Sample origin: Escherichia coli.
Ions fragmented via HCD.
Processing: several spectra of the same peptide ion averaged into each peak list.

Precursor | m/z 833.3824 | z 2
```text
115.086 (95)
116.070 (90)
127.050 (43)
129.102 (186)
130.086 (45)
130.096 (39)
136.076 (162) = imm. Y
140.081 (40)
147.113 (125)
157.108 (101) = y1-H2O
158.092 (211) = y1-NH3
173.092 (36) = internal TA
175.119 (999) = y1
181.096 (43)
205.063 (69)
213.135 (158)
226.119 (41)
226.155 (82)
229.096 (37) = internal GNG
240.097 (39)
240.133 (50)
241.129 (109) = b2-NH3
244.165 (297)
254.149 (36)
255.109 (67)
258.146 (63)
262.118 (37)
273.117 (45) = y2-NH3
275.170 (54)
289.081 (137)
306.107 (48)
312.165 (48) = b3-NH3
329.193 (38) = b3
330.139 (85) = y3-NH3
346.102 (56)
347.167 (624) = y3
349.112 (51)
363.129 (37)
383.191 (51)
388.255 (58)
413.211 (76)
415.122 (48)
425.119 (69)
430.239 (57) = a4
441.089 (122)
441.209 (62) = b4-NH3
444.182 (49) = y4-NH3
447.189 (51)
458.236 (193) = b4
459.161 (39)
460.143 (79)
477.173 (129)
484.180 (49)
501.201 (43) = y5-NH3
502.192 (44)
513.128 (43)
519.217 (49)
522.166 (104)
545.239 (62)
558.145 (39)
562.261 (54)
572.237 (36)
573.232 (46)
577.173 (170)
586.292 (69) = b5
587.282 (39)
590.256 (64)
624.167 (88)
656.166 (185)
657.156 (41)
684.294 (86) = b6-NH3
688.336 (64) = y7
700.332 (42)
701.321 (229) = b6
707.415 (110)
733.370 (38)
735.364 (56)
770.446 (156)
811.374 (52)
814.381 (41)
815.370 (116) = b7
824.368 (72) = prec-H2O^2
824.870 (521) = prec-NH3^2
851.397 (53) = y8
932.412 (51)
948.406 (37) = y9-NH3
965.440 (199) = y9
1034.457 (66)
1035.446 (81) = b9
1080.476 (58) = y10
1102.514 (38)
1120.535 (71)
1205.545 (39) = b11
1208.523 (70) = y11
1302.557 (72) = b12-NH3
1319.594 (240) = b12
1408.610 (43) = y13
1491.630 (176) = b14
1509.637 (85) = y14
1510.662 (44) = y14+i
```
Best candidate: RTAEQN[Deamidated]NYGIGNGDR (confident)
Mods: deamidation on N6; Molecular formula: C66H104N24O27; Calculated monoisotopic mass: 1664.7503 Da; Bond coverage: 12 of 14; Order not shown by the fragments: I10-G11, G13-D14